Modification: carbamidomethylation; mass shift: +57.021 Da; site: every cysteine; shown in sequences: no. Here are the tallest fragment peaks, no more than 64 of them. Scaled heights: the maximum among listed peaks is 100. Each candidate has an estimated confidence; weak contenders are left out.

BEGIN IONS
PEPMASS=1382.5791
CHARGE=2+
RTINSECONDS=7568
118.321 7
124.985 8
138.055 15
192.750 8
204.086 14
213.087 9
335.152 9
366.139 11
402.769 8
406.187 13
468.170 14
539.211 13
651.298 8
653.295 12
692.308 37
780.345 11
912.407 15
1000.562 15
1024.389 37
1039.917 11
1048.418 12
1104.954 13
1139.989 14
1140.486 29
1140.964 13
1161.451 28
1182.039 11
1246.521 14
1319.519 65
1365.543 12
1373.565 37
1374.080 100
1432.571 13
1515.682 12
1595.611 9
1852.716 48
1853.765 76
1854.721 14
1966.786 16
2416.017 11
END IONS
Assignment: EGSPDALQNPCYIGTHGCDTNAACR
Reliability: 90%
Modified residues: only the fixed ones
Calculated mass: 2763.1435 Da
Protein: Nidogen-1 (NID1, P14543)
Position in protein: 662-686
Measured neutral mass: 2763.144 Da
Order taken from the database: E1-D5, A6-Q8, P10-I13, G14-T15, G17-D19, T20-A22, C24-R25
Fragment matches:
internal PD: 213.087
y2: 335.152
y3: 406.187
b5-H2O: 468.170
b6-H2O: 539.211
y6: 692.308
b8-H2O: 780.345
b9: 912.407
y9: 1024.389
y20²⁺: 1139.989
y20²⁺ isotope: 1140.486
y10: 1161.451
y12: 1319.519
precursor-H2O²⁺: 1373.565
precursor-NH3²⁺: 1374.080
y17: 1966.786

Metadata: The biological source of the sample is Homo sapiens. Cleaved with trypsin. Fragmentation technique: HCD.